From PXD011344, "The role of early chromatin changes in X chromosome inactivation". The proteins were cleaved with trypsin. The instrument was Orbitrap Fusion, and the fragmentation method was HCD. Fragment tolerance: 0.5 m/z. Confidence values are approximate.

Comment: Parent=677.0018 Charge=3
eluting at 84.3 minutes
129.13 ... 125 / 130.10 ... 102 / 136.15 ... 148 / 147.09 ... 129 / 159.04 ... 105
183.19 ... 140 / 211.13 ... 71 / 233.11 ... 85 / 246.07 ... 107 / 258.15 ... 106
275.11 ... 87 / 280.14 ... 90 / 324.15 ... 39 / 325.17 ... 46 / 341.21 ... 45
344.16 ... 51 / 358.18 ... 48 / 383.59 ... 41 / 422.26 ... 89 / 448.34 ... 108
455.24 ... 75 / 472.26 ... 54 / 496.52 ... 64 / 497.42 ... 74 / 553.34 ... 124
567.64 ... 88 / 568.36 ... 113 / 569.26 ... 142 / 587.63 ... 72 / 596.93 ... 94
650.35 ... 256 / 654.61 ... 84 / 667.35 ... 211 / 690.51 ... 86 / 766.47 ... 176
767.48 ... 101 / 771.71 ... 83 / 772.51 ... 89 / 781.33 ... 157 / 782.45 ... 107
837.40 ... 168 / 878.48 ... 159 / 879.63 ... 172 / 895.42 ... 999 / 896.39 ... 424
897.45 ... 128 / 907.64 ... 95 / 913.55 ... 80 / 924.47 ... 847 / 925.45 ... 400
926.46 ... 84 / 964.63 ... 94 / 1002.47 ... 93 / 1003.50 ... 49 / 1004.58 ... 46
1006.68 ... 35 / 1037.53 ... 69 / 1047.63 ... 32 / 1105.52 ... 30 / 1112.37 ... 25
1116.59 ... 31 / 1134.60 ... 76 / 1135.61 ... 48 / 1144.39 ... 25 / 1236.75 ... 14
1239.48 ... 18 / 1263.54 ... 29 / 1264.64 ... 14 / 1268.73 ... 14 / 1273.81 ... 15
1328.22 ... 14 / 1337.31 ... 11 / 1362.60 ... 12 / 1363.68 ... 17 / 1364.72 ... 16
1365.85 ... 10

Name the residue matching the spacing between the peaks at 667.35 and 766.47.
The distance between the peaks is 99.12, which fits the residue mass of valine (V), 99.07.

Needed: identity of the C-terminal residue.
K, that is, lysine.

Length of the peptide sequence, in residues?
Peptide length = 18 residues.

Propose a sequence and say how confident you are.
TPQPPEMNPLSAVNMFQK (almost certain, 99%)

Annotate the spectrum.
y_1-H2O	129.13
y_1	147.09
y_2-NH3	258.15
y_2	275.11
y_3	422.26
b_8++	448.34
y_4	553.34
y_10++	567.64
b_11++	596.93
b_6	650.35
y_5	667.35
y_12++	690.51
y_6	766.47
y_6 iso1	767.48
b_7	781.33
y_7	837.40
b_8	895.42
b_8 iso1	896.39
y_8	924.47
y_8 iso1	925.45
y_17++	964.63
y_9	1037.53
b_10	1105.52
y_10-H2O	1116.59
y_10	1134.60
y_10 iso1	1135.61
b_12	1263.54
b_12 iso1	1264.64
b_13	1362.60

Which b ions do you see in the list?
b6, b7, b8, b10, b11, b12 and b13.

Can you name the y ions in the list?
y1, y2, y3, y4, y5, y6, y7, y8, y9, y10, y12 and y17.

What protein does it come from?
Growth arrest-specific 2 like 3 (Gas2l3, A0A0R4J1A6), residues 313 to 330.

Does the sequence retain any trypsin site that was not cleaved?
None.